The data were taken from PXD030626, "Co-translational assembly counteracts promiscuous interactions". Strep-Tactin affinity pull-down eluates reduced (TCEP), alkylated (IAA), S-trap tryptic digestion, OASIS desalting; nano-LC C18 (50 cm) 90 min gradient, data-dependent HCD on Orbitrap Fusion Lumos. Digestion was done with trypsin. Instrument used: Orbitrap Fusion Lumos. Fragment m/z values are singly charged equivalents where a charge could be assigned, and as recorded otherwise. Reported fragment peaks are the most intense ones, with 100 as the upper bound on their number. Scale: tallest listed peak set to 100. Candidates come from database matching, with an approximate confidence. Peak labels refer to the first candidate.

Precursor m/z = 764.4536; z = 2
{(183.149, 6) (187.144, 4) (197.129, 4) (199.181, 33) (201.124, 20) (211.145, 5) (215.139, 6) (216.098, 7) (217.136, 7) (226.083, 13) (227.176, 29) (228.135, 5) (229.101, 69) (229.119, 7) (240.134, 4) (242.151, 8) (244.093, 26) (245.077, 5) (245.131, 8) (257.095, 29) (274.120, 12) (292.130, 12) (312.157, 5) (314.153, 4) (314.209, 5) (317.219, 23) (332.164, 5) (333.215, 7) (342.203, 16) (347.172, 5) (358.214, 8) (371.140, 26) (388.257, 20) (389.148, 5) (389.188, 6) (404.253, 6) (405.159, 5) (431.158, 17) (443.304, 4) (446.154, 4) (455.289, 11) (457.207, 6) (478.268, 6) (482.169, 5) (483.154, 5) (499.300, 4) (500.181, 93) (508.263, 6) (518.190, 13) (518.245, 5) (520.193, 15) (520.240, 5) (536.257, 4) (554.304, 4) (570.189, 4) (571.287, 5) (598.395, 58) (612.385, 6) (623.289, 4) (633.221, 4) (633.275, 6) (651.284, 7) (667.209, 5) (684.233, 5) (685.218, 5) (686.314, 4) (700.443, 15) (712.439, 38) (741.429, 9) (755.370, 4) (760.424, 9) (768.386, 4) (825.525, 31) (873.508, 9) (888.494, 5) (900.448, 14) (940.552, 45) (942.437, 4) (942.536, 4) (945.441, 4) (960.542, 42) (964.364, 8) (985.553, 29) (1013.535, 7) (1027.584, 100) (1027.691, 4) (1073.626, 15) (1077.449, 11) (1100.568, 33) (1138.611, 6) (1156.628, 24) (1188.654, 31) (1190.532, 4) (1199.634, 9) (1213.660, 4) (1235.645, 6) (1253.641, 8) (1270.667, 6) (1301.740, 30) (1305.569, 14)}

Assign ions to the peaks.
y3	333.215
y4	404.253
y7	760.424
y8	873.508
y9	960.542
y10	1073.626
y11	1188.654
y12	1301.740
b2	227.176
b4	455.289
y9-H2O	942.536
a2	199.181

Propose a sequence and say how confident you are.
{"LLLDISLNELASVK": "secure"}

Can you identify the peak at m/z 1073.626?
Peak at m/z 1073.626, assigned y10: the last 10 residues (ISLNELASVK), charge 1+.

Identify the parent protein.
Vacuolar protein sorting-associated protein 54 (VPS54, Q12071), residues 571 to 584.

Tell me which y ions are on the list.
y3, y4, y7, y8, y9, y10, y11 and y12.

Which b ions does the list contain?
b2 and b4.